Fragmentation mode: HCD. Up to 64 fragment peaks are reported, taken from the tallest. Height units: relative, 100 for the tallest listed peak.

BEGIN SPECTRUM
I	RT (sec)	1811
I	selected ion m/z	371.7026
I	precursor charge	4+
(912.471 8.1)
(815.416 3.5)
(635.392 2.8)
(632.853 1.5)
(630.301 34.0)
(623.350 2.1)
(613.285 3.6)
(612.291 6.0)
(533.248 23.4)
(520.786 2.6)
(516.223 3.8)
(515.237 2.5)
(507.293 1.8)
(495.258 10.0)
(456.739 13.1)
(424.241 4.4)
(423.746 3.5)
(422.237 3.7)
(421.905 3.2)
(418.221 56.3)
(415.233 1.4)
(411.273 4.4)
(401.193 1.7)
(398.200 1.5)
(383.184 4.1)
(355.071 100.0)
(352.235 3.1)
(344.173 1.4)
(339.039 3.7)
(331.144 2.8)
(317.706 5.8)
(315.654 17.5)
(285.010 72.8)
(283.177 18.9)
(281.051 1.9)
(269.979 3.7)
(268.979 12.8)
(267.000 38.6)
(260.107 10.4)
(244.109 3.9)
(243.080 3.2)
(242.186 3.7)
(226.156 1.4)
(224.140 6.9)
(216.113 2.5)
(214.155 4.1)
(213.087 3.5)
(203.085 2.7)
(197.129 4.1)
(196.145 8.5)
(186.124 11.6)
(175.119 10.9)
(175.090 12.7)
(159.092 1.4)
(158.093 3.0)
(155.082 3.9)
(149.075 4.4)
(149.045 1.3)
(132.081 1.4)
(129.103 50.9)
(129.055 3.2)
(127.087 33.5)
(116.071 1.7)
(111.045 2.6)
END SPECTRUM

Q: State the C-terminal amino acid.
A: Arginine, written R.

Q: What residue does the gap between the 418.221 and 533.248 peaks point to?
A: A difference of 115.027 is observed; it matches asparagine (N) with deamidation, residue mass 115.027.

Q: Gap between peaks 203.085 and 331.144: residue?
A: The match is glutamine (Q): gap 128.059, residue mass 128.059.

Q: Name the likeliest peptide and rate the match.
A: AMQLKPGKPN(+0.98)GWR
Confidence: confident, 99%

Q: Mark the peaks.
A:
- y3, 418.22
- y5, 630.30
- y4, 533.25
- internal KPG, 283.18
- y5++, 315.65
- y8++, 456.74
- a2, 175.09
- y1, 175.12
- internal PGKPN(+0.98), 495.26
- y8, 912.47
- internal KPGK, 411.27
- y4-NH3, 516.22
- y7, 815.42
- y1-NH3, 158.09
- b3, 331.14
- b2, 203.09
- y9++, 520.79
- y4-H2O, 515.24
- y3-NH3, 401.19
- W immonium, 159.09
- y2-NH3, 344.17